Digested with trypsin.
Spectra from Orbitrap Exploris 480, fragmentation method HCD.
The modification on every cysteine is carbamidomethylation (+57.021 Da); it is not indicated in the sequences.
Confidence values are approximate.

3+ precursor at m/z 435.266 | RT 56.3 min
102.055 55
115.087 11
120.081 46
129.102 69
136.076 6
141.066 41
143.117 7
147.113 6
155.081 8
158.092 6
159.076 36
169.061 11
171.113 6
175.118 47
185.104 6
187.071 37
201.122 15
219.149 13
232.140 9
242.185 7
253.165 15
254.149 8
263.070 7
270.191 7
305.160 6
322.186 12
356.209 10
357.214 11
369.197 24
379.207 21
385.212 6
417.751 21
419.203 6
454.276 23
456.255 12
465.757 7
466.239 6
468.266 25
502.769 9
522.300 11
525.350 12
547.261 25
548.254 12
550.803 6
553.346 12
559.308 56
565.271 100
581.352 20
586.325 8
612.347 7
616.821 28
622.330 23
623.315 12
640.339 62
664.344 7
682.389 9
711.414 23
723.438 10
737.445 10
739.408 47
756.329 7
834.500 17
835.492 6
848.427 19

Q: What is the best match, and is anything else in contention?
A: LKDIPGVIVHGR - 99%

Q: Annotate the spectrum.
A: 158.092 (y1-NH3), 175.118 (y1), 185.104 (y3++), 232.140 (y2), 242.185 (b2), 357.214 (b3), 369.197 (y3), 417.751 (y8++), 468.266 (y4), 581.352 (y5), 723.438 (b7), 737.445 (y7), 834.500 (y8)
Likely also present: ADIRPSVEGGFR/3 at m/z 435.23, with 187.071 (b2), 322.186 (y2), 379.207 (y3), 456.255 (b4), 565.271 (y5), 640.339 (b6), 664.344 (y6), 739.408 (b7), 848.427 (y8)